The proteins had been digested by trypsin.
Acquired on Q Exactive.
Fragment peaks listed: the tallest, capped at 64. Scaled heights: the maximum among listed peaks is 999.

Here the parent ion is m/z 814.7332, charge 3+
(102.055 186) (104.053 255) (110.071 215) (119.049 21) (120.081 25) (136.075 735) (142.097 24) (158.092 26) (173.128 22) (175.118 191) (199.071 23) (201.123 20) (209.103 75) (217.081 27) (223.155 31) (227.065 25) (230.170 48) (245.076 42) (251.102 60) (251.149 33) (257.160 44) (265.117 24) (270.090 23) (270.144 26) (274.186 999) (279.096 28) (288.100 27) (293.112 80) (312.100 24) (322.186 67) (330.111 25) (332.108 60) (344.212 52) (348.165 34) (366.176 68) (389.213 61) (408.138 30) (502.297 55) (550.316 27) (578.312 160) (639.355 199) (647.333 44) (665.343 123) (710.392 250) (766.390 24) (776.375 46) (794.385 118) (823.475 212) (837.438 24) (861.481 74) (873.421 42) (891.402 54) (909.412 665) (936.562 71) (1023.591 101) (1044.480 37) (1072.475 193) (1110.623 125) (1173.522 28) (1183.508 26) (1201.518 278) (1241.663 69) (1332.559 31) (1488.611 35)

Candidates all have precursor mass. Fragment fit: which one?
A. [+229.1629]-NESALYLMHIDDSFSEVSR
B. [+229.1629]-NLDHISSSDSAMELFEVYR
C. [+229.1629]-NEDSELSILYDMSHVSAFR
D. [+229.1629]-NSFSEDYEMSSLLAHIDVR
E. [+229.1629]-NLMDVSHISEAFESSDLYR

The peptide is [+229.1629]-NSFSEDYEMSSLLAHIDVR (D). Matched b and y ions by option: 2 for A, 2 for B, 3 for C, 19 for D and 2 for E.

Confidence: 99%
Peak annotations: y(2) (274.186); imm Y (136.075); b(6) (909.412); b(8) (1201.518); imm M (104.053); y(6) (710.392); imm H (110.071); y(7) (823.475); y(5) (639.355); b(7) (1072.475); y(1) (175.118); imm E (102.055); b(3) (578.312); y(10) (1110.623); b(4) (665.343); b(5) (794.385); y(9) (1023.591); int(YE) (293.112); int(AH) (209.103); y(8) (936.562); y(11) (1241.663); int(HID) (366.176); int(LAH) (322.186); y(3) (389.213); int(DY-CO) (251.102); int(SED) (332.108); y(4) (502.297); b(6)-H2O (891.402); b(1) (344.212); cleaved tag (230.170); b(5)-H2O (776.375); y(2)-NH3 (257.160); b(4)-H2O (647.333); int(ED) (245.076); a(7) (1044.480); b(11)-H2O (1488.611); int(HI) (251.149); b(9) (1332.559); int(HI-CO) (223.155); int(EDY) (408.138); int(DY) (279.096); a(8) (1173.522); int(SE) (217.081); a(3) (550.316); b(8)-H2O (1183.508); y(1)-NH3 (158.092); imm F (120.081); int(ED-H2O) (227.065); int(YE-CO) (265.117); a(5) (766.390); int(SE-H2O) (199.071); int(SL-CO) (173.128); int(SL) (201.123)